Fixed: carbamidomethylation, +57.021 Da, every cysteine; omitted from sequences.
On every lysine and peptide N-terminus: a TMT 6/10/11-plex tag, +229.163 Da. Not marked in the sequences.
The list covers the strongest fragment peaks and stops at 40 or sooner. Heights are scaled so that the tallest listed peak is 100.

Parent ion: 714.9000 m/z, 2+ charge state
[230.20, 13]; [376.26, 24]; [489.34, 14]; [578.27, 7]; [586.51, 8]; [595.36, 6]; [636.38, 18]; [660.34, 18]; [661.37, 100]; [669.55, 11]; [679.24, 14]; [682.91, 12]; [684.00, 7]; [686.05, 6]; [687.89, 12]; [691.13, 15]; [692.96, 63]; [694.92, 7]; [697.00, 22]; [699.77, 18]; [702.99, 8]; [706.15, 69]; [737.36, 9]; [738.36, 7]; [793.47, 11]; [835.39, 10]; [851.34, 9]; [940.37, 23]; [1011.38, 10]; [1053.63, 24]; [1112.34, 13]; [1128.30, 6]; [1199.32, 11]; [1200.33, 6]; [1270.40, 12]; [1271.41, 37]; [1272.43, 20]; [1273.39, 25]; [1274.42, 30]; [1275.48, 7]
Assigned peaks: y1 +K = 376.26; y2 +L = 489.34; y3 +F = 636.38; y4 +T = 737.36; y5 +N = 851.34; y6 +C = 1011.38; y7 +T = 1112.34; b3 +STC = 578.27; b5 +NT = 793.47; b6 +F = 940.37; b7 +L = 1053.63; precursor-H2O^2 = 706.15
Peptide: STCNTFLK - 99%
PTMs: only the fixed ones
Molecular formula: C57[13C]8H107N13[15N]2O18S
Theoretical neutral mass: 1427.7848 Da
Error: +0.4 ppm
Intensity explained: 31%
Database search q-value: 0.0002
Measured neutral mass: 1427.785 Da
Residues the ladder does not order: none

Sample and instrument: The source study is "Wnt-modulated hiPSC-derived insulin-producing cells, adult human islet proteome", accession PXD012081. The analysed material came from Homo sapiens. Sample details: run type: fraction series; material: hiPSC-derived pancreatic endocrine cells and adult pancreatic islets (mixed in TMT pool); extract: basic pH reversed-phase peptide fraction. Proteins were digested with trypsin. Spectra were recorded on Orbitrap Fusion using CID fragmentation. Fragment masses are of low resolution, good to about 0.5 m/z.